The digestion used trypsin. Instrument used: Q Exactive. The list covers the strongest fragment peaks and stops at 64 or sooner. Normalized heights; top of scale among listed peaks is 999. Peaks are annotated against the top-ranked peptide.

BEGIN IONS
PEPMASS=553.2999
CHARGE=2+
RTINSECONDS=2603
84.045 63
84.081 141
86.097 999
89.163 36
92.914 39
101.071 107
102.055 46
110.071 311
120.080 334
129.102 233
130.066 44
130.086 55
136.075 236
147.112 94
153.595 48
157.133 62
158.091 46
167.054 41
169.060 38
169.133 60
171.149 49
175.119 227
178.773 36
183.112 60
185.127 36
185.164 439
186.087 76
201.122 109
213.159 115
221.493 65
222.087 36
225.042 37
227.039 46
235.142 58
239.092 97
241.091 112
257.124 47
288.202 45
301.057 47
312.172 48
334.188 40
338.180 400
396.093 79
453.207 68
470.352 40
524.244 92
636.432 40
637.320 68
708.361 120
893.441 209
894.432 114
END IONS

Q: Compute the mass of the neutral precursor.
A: Multiplying (m/z − 1.00728) by 2 gives a neutral mass of 1104.585 Da.

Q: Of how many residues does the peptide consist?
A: 10 residues long.

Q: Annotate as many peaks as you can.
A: immonium L/I at 86.097, a2 at 185.164, y2 at 338.180, immonium Y at 136.075, y1 at 175.119, y8 at 893.441, y6 at 708.361, b2 at 213.159, immonium Q at 101.071, y4 at 524.244, internal-GQ at 186.087, y3 at 453.207, y5 at 637.320, immonium Q-NH3 at 84.045, internal-AI-CO at 157.133, internal-GQA at 257.124, y1-NH3 at 158.091, internal-AI at 185.127

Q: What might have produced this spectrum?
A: LVGQAIADYR
Confidence: near certain
Other candidates: none

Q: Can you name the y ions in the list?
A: y1, y2, y3, y4, y5, y6 and y8.

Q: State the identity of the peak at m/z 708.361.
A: What appears at m/z 708.361 is y6, namely the last 6 residues (AIADYR), charge 1+.

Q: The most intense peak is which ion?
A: That's immonium L/I at m/z 86.097, in other words the immonium ion of leucine or isoleucine.

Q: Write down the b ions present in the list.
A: b2.